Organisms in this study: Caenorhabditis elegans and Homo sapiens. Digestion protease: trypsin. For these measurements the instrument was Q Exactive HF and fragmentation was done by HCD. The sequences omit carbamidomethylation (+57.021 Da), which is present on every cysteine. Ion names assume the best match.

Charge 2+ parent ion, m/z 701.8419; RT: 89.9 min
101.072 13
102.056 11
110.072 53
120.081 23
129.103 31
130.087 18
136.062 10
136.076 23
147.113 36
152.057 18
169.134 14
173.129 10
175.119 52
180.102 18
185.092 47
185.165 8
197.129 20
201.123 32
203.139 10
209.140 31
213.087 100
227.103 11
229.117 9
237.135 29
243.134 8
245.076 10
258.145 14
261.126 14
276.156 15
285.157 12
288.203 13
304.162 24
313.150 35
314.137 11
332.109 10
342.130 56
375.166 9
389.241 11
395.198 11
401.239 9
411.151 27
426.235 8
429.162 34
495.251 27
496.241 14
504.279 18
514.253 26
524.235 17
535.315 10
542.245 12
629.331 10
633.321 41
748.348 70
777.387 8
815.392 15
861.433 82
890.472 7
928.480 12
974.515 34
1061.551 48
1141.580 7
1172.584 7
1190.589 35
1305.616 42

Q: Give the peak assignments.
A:
m/z 175.119: y1
m/z 304.162: y2
m/z 504.279: y4
m/z 633.321: y5
m/z 748.348: y6
m/z 861.433: y7
m/z 974.515: y8
m/z 1061.551: y9
m/z 1190.589: y10
m/z 1305.616: y11
m/z 213.087: b2
m/z 342.130: b3
m/z 429.162: b4
m/z 542.245: b5
m/z 1172.584: y10-H2O
m/z 411.151: b4-H2O
m/z 524.235: b5-H2O
m/z 185.092: a2
m/z 314.137: a3
m/z 514.253: a5
m/z 173.129: internal-SL-CO
m/z 201.123: internal-SL
m/z 229.117: internal-ID
m/z 245.076: internal-DE
m/z 332.109: internal-DES
m/z 102.056: immonium E

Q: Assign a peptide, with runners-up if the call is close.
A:
- PDESLIDETVER [99%]

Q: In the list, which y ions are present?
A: y1, y2, y4, y5, y6, y7, y8, y9, y10 and y11.